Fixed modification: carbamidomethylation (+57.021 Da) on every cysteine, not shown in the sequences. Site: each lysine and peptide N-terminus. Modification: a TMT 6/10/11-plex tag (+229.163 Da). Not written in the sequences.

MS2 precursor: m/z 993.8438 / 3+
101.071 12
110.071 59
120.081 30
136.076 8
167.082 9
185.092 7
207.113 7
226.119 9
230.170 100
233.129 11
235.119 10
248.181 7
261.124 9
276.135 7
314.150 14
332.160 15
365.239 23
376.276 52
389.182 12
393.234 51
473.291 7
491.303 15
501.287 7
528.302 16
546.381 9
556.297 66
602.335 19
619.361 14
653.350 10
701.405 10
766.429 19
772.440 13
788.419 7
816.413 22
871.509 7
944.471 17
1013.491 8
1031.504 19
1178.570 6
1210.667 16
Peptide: YYPYQSFQTPQHPSFLFQDK
Confidence: confident, 99%
Modified residues: only the fixed ones
Formula: C137[13C]8H201N29[15N]2O37
Calculated monoisotopic mass: 2978.5009 Da
Precursor error: +2.9 ppm
Matched intensity: 92%
Bond coverage: 12 of 19
Observed mass: 2978.510 Da
Assigned peaks:
m/z 101.071: Q immonium
m/z 110.071: H immonium
m/z 120.081: F immonium
m/z 136.076: Y immonium
m/z 167.082: internal PS-H2O
m/z 185.092: internal PS
m/z 226.119: internal PQ
m/z 230.170: tag ion
m/z 233.129: internal YP-CO
m/z 235.119: internal HP
m/z 261.124: internal YP
m/z 276.135: internal FQ
m/z 314.150: internal PSF-H2O
m/z 332.160: internal PSF
m/z 365.239: a1
m/z 376.276: y1
m/z 389.182: internal PYQ
m/z 393.234: b1
m/z 473.291: y2-H2O
m/z 491.303: y2
m/z 528.302: a2
m/z 556.297: b2
m/z 602.335: y3-NH3
m/z 619.361: y3
m/z 653.350: b3
m/z 766.429: y4
m/z 788.419: a4
m/z 816.413: b4
m/z 944.471: b5
m/z 1013.491: b6-H2O
m/z 1031.504: b6
m/z 1178.570: b7
m/z 1210.667: y8

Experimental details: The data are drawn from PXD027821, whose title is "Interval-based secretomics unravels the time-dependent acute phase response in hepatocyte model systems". The sample material stems from Homo sapiens. Recorded for this sample: material: secretome (cell culture supernatant). The enzyme used for digestion was trypsin. Instrument | Q Exactive.